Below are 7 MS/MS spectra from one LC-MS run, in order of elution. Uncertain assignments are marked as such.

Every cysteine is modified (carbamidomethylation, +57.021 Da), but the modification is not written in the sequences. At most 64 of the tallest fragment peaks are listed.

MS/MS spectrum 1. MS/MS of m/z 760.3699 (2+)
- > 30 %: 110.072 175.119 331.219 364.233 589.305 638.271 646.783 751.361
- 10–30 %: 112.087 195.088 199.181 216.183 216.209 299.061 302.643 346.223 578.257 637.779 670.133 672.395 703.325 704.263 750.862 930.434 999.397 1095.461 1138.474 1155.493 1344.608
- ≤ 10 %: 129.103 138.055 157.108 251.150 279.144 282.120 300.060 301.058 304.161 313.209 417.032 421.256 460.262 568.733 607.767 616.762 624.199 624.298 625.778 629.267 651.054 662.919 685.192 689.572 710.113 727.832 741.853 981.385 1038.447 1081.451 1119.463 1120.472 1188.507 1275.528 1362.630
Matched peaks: none made
ID: unidentified

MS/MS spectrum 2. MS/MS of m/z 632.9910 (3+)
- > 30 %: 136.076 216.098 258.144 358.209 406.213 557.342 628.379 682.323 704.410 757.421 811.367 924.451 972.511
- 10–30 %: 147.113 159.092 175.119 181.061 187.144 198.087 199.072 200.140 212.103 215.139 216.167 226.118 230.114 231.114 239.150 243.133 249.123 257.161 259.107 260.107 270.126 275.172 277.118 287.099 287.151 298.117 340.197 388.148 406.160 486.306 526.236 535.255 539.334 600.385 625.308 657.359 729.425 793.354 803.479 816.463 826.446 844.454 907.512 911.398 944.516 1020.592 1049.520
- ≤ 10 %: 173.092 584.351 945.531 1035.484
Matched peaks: none made
ID: no peptide assigned

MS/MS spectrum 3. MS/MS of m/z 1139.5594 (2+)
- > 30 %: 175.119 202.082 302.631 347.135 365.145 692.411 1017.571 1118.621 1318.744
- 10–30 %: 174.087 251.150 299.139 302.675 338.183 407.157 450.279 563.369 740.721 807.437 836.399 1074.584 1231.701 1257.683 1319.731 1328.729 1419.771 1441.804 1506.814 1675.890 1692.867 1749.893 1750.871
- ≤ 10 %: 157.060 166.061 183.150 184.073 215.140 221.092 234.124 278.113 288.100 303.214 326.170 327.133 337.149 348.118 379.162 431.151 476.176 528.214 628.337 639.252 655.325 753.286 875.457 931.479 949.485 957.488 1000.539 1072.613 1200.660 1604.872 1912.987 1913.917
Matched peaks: none made
ID: unidentified

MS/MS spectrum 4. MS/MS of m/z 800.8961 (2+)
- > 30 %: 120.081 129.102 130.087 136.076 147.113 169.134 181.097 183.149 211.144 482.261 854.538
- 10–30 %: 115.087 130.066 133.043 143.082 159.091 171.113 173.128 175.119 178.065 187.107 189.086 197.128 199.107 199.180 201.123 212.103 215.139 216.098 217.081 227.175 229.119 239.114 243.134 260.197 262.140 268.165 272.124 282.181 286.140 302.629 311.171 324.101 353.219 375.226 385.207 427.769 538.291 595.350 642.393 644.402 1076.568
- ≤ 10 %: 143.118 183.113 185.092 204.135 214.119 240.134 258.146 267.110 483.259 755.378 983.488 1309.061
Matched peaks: none made
ID: not identified

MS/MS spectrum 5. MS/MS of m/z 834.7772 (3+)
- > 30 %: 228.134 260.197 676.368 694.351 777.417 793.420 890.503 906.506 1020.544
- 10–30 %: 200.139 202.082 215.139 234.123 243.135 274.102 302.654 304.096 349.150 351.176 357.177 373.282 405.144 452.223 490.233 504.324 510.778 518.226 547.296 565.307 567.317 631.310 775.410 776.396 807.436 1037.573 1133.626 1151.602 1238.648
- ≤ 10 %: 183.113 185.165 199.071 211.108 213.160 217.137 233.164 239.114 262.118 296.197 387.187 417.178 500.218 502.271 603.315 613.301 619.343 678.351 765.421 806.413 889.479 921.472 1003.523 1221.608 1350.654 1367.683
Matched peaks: none made
ID: unidentified

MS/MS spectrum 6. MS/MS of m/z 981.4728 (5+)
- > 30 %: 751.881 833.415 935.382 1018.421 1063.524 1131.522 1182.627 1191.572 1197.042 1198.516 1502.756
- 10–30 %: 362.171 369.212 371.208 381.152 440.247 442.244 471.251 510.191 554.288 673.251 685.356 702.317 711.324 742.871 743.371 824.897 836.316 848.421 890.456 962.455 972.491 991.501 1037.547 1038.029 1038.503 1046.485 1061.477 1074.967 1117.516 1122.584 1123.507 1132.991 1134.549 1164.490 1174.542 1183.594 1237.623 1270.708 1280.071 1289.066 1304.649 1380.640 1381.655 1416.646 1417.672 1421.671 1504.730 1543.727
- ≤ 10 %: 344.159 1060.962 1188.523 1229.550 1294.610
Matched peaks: none made
ID: unidentified

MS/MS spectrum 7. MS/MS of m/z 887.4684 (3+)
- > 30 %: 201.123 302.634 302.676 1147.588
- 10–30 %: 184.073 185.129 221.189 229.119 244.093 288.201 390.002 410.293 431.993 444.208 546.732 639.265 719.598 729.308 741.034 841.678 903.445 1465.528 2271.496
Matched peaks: none made
ID: none found

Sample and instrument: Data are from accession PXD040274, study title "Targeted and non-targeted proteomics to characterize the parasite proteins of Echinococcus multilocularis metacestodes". The biological source of the sample is Echinococcus multilocularis. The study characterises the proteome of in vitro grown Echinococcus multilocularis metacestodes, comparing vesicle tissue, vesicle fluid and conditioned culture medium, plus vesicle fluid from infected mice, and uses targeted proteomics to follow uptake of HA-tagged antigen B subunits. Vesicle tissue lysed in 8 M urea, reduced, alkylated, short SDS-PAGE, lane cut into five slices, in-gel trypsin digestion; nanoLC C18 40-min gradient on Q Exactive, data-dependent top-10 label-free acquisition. Experimental condition: material: metacestode vesicle tissue; method: nanoLC C18, Q Exactive, data-dependent label-free. enzyme=trypsin. MS/MS fragmentation: HCD.